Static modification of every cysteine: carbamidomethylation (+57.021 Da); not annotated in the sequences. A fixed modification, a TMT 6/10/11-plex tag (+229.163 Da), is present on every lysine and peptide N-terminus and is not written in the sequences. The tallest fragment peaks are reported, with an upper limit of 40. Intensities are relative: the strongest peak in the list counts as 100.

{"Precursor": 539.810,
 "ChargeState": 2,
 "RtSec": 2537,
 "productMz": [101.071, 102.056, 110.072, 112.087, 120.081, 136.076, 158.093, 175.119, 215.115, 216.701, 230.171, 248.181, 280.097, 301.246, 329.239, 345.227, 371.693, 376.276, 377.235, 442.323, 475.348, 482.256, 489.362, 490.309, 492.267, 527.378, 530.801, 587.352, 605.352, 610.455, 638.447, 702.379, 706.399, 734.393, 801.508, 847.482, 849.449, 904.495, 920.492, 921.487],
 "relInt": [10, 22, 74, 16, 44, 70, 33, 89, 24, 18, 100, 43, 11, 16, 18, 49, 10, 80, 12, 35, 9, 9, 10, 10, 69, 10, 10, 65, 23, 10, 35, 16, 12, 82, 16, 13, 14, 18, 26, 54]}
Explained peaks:
102.056,immonium E
112.087,immonium R-NH3
120.081,immonium F
158.093,y1-NH3
175.119,y1
215.115,y2-NH3
230.171,whole tag
345.227,y3
377.235,b1
492.267,b2
530.801,precursor-H2O++
587.352,y5
605.352,b3
702.379,y6
706.399,a4
734.393,b4
847.482,b5
904.495,b6
Top candidate: FDIEIGR
Estimated confidence: 50%
Other candidates: FDIELGR (prob. 50%)
Precursor neutral mass: 1077.605 Da

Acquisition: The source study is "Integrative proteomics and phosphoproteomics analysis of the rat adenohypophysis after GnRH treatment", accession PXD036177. This one is from Rattus norvegicus. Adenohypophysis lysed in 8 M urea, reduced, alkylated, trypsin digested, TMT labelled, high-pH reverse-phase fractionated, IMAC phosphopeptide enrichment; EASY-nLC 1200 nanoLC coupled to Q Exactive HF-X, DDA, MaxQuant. Experimental condition: material: adenohypophysis; multiplexed conditions: negative control and GnRH (gonadorelin) treated. enzyme=trypsin. Acquired with HCD fragmentation.